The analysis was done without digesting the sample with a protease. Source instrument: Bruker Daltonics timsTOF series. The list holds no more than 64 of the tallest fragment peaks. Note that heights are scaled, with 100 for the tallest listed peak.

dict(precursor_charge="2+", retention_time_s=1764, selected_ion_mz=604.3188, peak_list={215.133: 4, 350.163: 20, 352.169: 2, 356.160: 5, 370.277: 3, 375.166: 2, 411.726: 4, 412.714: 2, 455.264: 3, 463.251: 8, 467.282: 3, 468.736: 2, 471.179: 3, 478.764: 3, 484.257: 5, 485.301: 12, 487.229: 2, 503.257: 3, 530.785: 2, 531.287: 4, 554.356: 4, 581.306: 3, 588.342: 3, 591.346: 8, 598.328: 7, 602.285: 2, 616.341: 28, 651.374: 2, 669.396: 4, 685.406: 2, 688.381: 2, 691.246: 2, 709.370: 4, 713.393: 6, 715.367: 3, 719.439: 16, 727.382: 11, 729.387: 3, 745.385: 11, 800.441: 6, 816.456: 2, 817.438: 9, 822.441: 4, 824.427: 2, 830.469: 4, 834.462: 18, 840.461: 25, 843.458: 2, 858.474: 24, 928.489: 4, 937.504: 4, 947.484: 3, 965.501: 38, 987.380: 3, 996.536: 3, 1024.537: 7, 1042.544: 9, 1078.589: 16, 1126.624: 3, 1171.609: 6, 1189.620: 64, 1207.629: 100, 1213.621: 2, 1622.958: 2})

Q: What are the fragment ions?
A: {"y3 +PSF": 350.16, "y4 +L": 463.25, "y5 +K": 591.35, "y6 +K": 719.44, "y7 +D": 834.46, "y8 +M": 965.50, "y9 +L": 1078.59, "b6": 745.39, "b7 +L": 858.47, "b9 +PS": 1042.54, "y7-H2O": 816.46, "y7-NH3": 817.44, "y8-H2O": 947.48, "y9-H2O²⁺": 530.79, "y9-NH3²⁺": 531.29, "b3-H2O": 356.16, "b4-H2O": 471.18, "b6-H2O": 727.38, "b7-H2O": 840.46, "b8-H2O": 937.50, "b9-H2O": 1024.54, "a2": 215.13, "a7": 830.47, "parent": 1207.63, "internal KKL": 370.28, "internal MDK": 375.17, "internal DKKL": 485.30, "internal MDKK": 503.26}

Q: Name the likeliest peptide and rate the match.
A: ELMDKKLPSF
How sure: near certain

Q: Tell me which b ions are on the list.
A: b6, b7 and b9.

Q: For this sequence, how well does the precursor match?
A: Error -7.3 ppm vs. calculated m/z 604.3232.

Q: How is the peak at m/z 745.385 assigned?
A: For m/z 745.385, the assignment is b6: the first 6 residues (ELMDKK), charge 1+.

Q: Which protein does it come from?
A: Dihydropyrimidine dehydrogenase [NADP(+)] (DPYD, Q12882), residues 870 to 879.